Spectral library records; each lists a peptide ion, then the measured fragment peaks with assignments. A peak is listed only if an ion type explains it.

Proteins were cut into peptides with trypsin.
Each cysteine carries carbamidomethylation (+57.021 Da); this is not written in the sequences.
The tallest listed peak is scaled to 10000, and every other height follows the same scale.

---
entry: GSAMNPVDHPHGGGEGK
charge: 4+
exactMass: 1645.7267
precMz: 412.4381
x: [1300.615,1502.683,1186.558,145.059,504.249,198.086,1431.656,204.133,1089.524,1646.749,117.064,990.445,875.416,408.189,317.129,434.208,738.360,104.054,1168.556,443.162,461.177,449.219,110.073,495.713,1414.623,216.097,312.155,447.220]
abundance: [10000,8627,4830,3835,3523,3340,3135,2924,2886,2861,2655,2263,2218,1935,1911,1879,1786,1771,1748,1472,1329,1301,1236,1232,1143,1021,952,863]
ann: ["y13","y15","y12","b2","y6","b3-H2O","y14","y2","y11","prec","a2","y10","y9","prec-NH3^4","int(AMN)","y13^3","y8","M immonium","y12-H2O","b5-H2O","b5","int(PVDH)","H immonium","y10^2","y14-NH3","b3","int(PVD)","y5"]
Estimated confidence: secure, 99%

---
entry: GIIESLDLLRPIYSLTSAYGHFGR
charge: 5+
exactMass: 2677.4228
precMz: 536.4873
x: [995.458,736.353,573.283,143.117,2066.101,894.419,2266.178,171.112,807.391,516.264,284.200,1110.656,379.208,1195.592,1570.880,728.392,841.470]
abundance: [10000,6380,5215,3742,3416,2756,2585,2506,2453,2219,2106,1708,1620,1284,1143,1025,1025]
ann: ["y9","y6","y5","a2","y18","y8","y20","b2","y7","y4","b3","b10","y3","y11","b14","b7","b8"]
Estimated confidence: secure, 99%